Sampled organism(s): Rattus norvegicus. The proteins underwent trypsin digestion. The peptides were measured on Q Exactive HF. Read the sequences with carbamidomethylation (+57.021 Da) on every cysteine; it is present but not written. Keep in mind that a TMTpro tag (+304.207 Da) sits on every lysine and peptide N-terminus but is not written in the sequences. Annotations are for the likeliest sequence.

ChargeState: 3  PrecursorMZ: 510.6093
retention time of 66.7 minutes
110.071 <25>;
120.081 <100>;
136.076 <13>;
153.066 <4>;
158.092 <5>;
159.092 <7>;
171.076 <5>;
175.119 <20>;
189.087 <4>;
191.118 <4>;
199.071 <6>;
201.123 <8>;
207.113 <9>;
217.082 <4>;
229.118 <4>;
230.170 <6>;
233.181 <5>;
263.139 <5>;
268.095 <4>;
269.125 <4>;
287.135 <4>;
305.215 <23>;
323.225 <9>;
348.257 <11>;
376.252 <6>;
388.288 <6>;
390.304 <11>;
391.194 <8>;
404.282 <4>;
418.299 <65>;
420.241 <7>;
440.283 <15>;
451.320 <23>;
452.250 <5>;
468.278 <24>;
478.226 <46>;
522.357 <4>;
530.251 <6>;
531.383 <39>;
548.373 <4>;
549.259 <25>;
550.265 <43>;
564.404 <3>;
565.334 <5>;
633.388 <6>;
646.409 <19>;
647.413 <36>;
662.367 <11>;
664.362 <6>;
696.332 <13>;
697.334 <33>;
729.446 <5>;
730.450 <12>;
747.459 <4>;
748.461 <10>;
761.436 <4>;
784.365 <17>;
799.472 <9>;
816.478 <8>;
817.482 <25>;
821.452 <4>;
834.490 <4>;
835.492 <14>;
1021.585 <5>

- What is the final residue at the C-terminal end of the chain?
  Arginine (R).

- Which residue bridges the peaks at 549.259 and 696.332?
  The two peaks differ by 147.073; this matches phenylalanine (F), residue mass 147.068.

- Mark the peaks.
  175.119  y1
391.194  y3
478.226  y4
549.259  y5
696.332  y6
418.299  b1
531.383  b2
646.409  b3
747.459  b4
834.490  b5
158.092  y1-NH3
287.135  y2-NH3
729.446  b4-H2O
816.478  b5-H2O
390.304  a1
171.076  int(TS-H2O)
189.087  int(TS)
199.071  int(DT-H2O)
201.123  int(LD-CO)
217.082  int(DT)
229.118  int(LD)
120.081  F immonium
305.215  tag ion

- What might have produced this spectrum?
  LLDTSFASSER
Estimated probability: 99%
Could also be: nothing close

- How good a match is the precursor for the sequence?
  The calculated m/z comes out at 510.6092, for an error of +0.2 ppm.

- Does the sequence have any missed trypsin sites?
  No site was missed.

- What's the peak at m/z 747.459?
  The signal at m/z 747.459 corresponds to b4, namely the first 4 residues (LLDT), charge 1+.

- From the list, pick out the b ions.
  b1, b2, b3, b4 and b5.